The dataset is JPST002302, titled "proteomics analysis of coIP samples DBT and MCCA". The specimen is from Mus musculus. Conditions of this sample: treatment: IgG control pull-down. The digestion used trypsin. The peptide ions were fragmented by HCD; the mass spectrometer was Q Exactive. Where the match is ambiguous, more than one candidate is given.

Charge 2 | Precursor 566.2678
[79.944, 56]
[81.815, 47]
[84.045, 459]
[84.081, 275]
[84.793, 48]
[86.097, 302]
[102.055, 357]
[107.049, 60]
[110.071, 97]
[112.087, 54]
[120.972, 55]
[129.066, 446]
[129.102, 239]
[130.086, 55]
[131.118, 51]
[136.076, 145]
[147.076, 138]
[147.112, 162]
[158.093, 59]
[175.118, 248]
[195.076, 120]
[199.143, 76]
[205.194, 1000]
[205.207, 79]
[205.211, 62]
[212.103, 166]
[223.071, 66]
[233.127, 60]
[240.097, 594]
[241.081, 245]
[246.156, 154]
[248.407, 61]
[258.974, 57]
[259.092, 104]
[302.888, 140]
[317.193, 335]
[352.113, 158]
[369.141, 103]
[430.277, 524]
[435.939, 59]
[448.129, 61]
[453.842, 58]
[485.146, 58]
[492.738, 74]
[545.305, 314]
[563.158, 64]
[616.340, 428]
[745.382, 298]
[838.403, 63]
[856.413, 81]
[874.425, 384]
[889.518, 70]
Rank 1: EQEEADIAAR (almost certain, 99%)
Formula: C45H74N14O20 | Theoretical neutral mass: 1130.5204 Da | Precursor mass error: +0.6 ppm | Intensity explained: 54% | Backbone bonds with an ion: 8 of 9 | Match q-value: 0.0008 | Protein: Sorbin and SH3 domain-containing protein 1 (Sorbs1, Q62417) | Location: 1006-1015 | Taxon: Mus musculus | Observed mass: 1130.521 Da
What each peak is:
[79.944, 56] = unknown
[81.815, 47] = unknown
[84.045, 459] = immonium E-H2O
[84.081, 275] = unknown
[84.793, 48] = unknown
[86.097, 302] = immonium L/I
[102.055, 357] = a1
[107.049, 60] = unknown
[110.071, 97] = unknown
[112.087, 54] = immonium R-NH3
[120.972, 55] = unknown
[129.066, 446] = unknown
[129.102, 239] = unknown
[130.086, 55] = unknown
[131.118, 51] = unknown
[136.076, 145] = unknown
[147.076, 138] = unknown
[147.112, 162] = unknown
[158.093, 59] = y1-NH3
[175.118, 248] = y1
[195.076, 120] = unknown
[199.143, 76] = unknown
[205.194, 1000] = unknown
[205.207, 79] = unknown
[205.211, 62] = unknown
[212.103, 166] = unknown
[223.071, 66] = unknown
[233.127, 60] = unknown
[240.097, 594] = b2-H2O
[241.081, 245] = b2-NH3
[246.156, 154] = y2
[248.407, 61] = unknown
[258.974, 57] = unknown
[259.092, 104] = internal EE
[302.888, 140] = unknown
[317.193, 335] = y3
[352.113, 158] = unknown
[369.141, 103] = b3-H2O
[430.277, 524] = y4
[435.939, 59] = unknown
[448.129, 61] = unknown
[453.842, 58] = unknown
[485.146, 58] = unknown
[492.738, 74] = y9-H2O++
[545.305, 314] = y5
[563.158, 64] = unknown
[616.340, 428] = y6
[745.382, 298] = y7
[838.403, 63] = unknown
[856.413, 81] = y8-H2O
[874.425, 384] = y8
[889.518, 70] = unknown